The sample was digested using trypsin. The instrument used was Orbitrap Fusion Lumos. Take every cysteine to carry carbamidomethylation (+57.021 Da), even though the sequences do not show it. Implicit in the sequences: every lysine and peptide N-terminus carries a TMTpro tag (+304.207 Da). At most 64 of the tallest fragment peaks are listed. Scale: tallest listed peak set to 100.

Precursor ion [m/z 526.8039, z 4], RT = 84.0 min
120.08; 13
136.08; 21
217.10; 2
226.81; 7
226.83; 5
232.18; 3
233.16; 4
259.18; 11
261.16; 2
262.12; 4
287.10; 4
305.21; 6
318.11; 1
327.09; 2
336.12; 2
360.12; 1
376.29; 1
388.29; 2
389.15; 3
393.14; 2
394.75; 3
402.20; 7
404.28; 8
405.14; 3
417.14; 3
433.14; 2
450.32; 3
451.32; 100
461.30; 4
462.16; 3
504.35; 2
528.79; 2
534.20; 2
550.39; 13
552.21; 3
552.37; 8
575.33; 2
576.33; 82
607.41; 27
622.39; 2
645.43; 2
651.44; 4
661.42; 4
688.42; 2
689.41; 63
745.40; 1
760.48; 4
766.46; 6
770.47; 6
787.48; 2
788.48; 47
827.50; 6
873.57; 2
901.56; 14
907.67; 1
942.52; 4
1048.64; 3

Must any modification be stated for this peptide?
Modifications to report: none.

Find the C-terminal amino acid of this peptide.
The residue is lysine (K).

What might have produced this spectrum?
VGDIVIFNDGYGVK - 0.99

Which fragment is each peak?
ion	m/z
imm(F)	120.08
imm(Y)	136.08
internal IF-CO	233.16
internal IF	261.16
internal FN	262.12
internal NDG	287.10
cleaved tag	305.21
internal DGY	336.12
a_1	376.29
internal DGYG	393.14
b_1	404.28
y_1	451.32
b_2	461.30
y_7^2	528.79
y_2	550.39
b_3	576.33
y_3	607.41
a_4	661.42
b_4	689.41
a_5	760.48
y_4	770.47
b_5	788.48
y_5	827.50
a_6	873.57
b_6	901.56
y_6	942.52
b_7	1048.64

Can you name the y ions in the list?
y1, y2, y3, y4, y5, y6 and y7.

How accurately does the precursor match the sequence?
The m/z should be 526.8038 in theory, so the error is +0.2 ppm.

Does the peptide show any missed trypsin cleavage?
None present.